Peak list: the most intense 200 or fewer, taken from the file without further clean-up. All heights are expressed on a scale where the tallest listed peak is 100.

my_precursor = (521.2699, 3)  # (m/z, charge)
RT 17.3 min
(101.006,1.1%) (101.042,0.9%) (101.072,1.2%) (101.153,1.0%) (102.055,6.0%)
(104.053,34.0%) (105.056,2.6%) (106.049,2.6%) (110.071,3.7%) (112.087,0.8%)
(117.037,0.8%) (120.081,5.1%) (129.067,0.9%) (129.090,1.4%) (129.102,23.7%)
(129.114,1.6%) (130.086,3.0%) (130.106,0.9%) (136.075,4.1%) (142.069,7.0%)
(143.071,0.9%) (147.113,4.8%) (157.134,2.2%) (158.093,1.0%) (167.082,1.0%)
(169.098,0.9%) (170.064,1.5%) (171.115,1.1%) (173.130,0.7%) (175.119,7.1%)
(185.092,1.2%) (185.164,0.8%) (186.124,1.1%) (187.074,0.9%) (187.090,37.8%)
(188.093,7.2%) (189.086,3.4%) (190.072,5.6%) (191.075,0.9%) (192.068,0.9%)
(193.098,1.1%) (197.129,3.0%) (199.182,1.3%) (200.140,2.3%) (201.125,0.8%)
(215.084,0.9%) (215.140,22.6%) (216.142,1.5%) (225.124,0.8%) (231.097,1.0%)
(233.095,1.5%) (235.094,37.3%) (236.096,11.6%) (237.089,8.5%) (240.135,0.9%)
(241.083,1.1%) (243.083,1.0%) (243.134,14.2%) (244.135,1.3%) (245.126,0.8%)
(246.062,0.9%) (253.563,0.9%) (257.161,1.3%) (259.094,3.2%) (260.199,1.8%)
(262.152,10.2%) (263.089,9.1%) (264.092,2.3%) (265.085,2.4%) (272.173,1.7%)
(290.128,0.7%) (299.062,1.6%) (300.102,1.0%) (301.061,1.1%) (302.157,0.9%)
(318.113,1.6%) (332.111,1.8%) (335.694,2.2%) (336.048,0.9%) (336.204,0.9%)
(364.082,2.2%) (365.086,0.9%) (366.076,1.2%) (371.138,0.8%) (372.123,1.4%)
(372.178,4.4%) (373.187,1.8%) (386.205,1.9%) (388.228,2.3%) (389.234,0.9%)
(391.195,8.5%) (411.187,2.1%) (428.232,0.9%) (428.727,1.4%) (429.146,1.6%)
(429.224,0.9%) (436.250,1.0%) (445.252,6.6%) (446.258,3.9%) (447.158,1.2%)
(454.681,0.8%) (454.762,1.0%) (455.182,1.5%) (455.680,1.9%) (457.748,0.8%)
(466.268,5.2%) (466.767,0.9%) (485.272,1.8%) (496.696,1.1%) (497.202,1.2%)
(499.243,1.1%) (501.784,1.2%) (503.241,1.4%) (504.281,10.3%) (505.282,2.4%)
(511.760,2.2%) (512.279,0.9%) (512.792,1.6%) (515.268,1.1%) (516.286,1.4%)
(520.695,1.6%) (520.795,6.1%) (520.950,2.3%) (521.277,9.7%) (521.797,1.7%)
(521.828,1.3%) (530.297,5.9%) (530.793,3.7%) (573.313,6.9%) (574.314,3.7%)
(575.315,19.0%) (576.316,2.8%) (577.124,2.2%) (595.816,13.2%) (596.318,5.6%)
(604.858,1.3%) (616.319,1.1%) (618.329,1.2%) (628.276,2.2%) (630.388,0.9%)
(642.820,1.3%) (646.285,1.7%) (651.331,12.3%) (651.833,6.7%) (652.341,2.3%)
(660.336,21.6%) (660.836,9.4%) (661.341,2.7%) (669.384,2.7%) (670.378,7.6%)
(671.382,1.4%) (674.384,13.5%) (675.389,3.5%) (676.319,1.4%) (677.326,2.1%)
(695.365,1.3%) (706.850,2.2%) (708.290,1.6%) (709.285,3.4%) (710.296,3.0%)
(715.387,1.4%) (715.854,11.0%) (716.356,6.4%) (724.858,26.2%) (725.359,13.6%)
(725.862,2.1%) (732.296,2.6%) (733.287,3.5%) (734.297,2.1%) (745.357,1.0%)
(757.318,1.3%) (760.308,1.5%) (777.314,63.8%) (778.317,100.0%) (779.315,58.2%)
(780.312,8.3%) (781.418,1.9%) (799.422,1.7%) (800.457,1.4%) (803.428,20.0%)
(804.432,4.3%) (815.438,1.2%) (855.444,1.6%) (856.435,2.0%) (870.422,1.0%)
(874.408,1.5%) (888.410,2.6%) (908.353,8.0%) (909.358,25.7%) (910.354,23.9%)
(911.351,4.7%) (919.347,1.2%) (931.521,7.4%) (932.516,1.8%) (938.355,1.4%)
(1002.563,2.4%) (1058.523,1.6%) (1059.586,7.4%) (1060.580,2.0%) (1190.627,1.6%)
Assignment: IEEMGAKEVAIESR, 99%
Modifications: none; Monoisotopic mass: 1560.7818 Da; Protein's organism: Methanococcus maripaludis; Precursor neutral mass: 1560.788 Da; Order taken from the database: none
Fragment matches: y1 175.119, y2 262.152, y3 391.195, y4 504.281, y5 575.315, y6 674.384, y7 803.428, y8 931.521, y8^2 466.268, y9 1002.563, y9^2 501.784, y10 1059.586, y10^2 530.297, y11 1190.627, y11^2 595.816, y12^2 660.336, y13^2 724.858, b2 243.134, b3 372.178, b8 888.410, b10 1058.523, y1-NH3 158.093, y2-NH3 245.126, y3-H2O 373.187, y8-NH3^2 457.748, y12-H2O^2 651.331, y13-H2O^2 715.854, b2-H2O 225.124, a2 215.140, precursor-H2O^3 515.268, internal-GAK 257.161, internal-EMG-H2O 300.102, internal-EMG 318.113, internal-GAKE 386.205, internal-EEMG 447.158, immonium E 102.055, immonium M 104.053, immonium R-NH3 112.087, immonium R 129.114, immonium M+i 105.056, a2+i 216.142, b2+i 244.135, y8^2+i 466.767, y4+i 505.282, y5+i 576.316, y11^2+i 596.318, y12-H2O^2+i 651.833, y12^2+i 660.836, y12^2+2i 661.341, y6+i 675.389, y13-H2O^2+i 716.356, y13^2+i 725.359, y13^2+2i 725.862, y7+i 804.432

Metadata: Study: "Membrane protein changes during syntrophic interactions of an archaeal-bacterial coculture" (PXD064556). The study covers Nitratidesulfovibrio vulgaris str. Hildenborough and Methanococcus maripaludis S2. Sample details: treatment: monoculture; material: whole cells; medium: CCMA medium, anaerobic, 37 °C; time: stationary phase. enzyme=trypsin. Fragmentation: HCD; instrument: Orbitrap Exploris 480.